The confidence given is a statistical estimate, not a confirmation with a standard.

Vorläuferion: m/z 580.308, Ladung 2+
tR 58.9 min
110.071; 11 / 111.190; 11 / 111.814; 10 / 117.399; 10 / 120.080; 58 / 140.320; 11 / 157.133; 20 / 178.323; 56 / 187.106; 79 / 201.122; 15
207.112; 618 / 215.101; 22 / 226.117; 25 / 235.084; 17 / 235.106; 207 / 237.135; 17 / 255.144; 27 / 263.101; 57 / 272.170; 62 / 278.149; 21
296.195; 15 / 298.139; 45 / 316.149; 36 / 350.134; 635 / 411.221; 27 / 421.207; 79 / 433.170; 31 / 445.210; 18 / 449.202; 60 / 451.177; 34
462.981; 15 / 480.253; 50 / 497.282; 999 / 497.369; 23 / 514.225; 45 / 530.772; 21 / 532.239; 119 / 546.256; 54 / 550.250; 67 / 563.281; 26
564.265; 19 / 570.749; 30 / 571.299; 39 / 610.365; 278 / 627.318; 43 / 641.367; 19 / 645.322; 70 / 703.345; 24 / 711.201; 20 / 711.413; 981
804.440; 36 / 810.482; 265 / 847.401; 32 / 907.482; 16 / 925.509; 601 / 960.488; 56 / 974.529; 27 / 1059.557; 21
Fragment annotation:
272.170	y(2) +PR
497.282	y(4) +PQ
610.365	y(5) +I
711.413	y(6) +T
810.482	y(7) +V
925.509	y(8) +D
235.106	b(2) +SF
350.134	b(3) +D
449.202	b(4) +V
550.250	b(5) +T
255.144	y(2)-NH3
480.253	y(4)-NH3
532.239	b(5)-H2O
645.322	b(6)-H2O
207.112	a(2)
421.207	a(4)
571.299	p-H2O 2+
187.106	internal DV-CO
201.122	internal VT
215.101	internal DV
226.117	internal PQ
263.101	internal FD
298.139	internal DVT-H2O
316.149	internal DVT
120.080	immonium F
Ranking:
#1 SFDVTIPQPR | 0.99
Formula: C52H82N14O16
Calculated monoisotopic mass: 1158.6033 Da
Species: Rhodotorula toruloides
Precursor neutral mass: 1158.601 Da
Stretches of unproven order: S1-F2, P7-Q8, P9-R10

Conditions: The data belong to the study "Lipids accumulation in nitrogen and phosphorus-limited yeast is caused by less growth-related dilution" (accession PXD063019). Species in the dataset: Yarrowia lipolytica and Rhodotorula toruloides. Experimental condition: strain: IFO0880; material: cells; method: label-free data-dependent acquisition, Orbitrap Fusion Lumos. Enzymatic digestion was performed using trypsin. Fragmentation was done with HCD.